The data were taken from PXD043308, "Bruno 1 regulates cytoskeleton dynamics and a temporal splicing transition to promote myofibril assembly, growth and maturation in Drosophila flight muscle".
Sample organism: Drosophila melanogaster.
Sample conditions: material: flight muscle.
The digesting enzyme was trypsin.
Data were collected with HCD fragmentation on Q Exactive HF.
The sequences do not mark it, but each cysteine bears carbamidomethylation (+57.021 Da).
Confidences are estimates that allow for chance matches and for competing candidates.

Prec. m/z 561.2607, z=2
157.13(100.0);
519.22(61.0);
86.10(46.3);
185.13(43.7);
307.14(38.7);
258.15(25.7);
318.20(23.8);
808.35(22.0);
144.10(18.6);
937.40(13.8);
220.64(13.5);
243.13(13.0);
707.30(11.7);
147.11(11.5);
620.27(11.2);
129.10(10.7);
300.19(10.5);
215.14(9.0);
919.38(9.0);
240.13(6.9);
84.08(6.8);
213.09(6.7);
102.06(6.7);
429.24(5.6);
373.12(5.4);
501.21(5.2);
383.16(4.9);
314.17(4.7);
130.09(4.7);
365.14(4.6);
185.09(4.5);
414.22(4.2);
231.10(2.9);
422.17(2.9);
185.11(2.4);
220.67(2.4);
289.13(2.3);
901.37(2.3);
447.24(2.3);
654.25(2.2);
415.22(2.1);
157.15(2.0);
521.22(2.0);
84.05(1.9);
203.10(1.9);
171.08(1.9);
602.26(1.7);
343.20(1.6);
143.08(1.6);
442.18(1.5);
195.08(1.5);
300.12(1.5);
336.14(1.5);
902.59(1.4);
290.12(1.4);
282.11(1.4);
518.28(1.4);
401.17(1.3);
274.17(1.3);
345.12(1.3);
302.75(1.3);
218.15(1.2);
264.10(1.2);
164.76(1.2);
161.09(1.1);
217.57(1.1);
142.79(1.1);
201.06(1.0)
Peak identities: E-H2O immonium 84.05, K-NH3 immonium 84.08, L/I immonium 86.10, E immonium 102.06, y(1)-H2O 129.10, y(1)-NH3 130.09, y(1) 147.11, a(2) 157.13, int(PD-CO) 185.09, b(2) 185.13, int(ET-CO) 203.10, int(PD) 213.09, int(LE-CO) 215.14, int(ET) 231.10, int(LE) 243.13, y(2)-H2O 289.13, y(2)-NH3 290.12, y(2) 307.14, b(3) 314.17, int(PDC) 373.12, int(STPD) 401.17, b(4) 415.22, y(3) 422.17, y(4)-H2O 501.21, y(4) 519.22, y(5)-H2O 602.26, y(5) 620.27, y(6) 707.30, y(7) 808.35, y(8)-H2O 919.38, y(8) 937.40
Ranking:
* ALETSTPDCK	99%
Error: -0.2 ppm
Organism: Drosophila melanogaster
Measured neutral mass: 1120.507 Da
Residues the ladder does not order: A1-L2